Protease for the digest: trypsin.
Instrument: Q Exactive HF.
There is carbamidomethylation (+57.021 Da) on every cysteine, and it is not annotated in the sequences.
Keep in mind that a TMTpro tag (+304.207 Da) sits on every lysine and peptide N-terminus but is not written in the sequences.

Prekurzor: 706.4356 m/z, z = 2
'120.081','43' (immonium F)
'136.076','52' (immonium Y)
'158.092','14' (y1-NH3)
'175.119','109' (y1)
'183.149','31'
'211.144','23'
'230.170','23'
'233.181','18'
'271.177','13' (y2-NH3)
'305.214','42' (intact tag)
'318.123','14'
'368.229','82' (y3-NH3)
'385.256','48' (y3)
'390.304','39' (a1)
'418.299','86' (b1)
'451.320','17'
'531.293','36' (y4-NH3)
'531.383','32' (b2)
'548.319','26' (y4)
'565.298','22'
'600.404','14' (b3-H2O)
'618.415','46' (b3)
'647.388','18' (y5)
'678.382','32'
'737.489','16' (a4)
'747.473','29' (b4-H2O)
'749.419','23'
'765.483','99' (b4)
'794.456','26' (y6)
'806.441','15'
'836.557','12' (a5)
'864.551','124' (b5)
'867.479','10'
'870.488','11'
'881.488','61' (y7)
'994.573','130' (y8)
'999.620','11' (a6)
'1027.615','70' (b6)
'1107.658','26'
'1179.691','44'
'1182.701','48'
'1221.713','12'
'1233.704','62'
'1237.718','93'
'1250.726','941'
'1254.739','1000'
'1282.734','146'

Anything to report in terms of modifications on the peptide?
No.

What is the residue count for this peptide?
The peptide is 9 residues long.

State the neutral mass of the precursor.
Using (m/z − 1.00728) × 2, the mass is 1410.857 Da.

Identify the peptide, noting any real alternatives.
ILSFVYPIR
Confidence in the match: very high

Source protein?
Arachidonate--CoA ligase (Slc27a4, A6JTS4), residues 409 to 417.

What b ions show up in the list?
b1, b2, b3, b4, b5 and b6.

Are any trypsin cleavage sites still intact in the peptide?
Zero missed sites.